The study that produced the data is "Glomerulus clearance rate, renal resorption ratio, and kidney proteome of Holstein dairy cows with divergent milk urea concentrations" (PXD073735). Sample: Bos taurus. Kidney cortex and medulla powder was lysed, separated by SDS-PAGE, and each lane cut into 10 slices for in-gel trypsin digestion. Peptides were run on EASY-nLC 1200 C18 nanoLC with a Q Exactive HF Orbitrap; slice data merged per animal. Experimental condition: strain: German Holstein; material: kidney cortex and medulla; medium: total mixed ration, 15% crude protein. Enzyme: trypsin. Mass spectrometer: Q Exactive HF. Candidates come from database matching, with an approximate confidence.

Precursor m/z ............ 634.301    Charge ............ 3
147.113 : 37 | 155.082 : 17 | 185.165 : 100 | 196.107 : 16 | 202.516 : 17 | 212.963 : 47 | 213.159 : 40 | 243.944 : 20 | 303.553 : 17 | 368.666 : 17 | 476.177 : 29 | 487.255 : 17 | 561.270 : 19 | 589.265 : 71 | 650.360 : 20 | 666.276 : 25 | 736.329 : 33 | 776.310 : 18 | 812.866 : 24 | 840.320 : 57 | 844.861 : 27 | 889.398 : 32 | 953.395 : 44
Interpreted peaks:
147.11 → y1
666.28 → y5
840.32 → y6
953.40 → y7
844.86 → y14^2
213.16 → b2
812.87 → y14-64^2
185.17 → a2
155.08 → int PG
476.18 → int PGSSM[Oxidation]
589.27 → int PGSSM[Oxidation]L
Ranked matches: {"VLPGSSM[Oxidation]LFLC[Propionamide]DM[Oxidation]QEK": "probable"}
Formula: C81H133N19O27S3; Calculated mass: 1899.8780 Da; Intensity explained: 63%; Cleavages seen: 5 of 15; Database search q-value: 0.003; From protein: Isochorismatase domain-containing protein 2 (ISOC2, Q32KX0); Protein positions: 11-26; Taxon: Bos taurus; Neutral mass: 1899.881 Da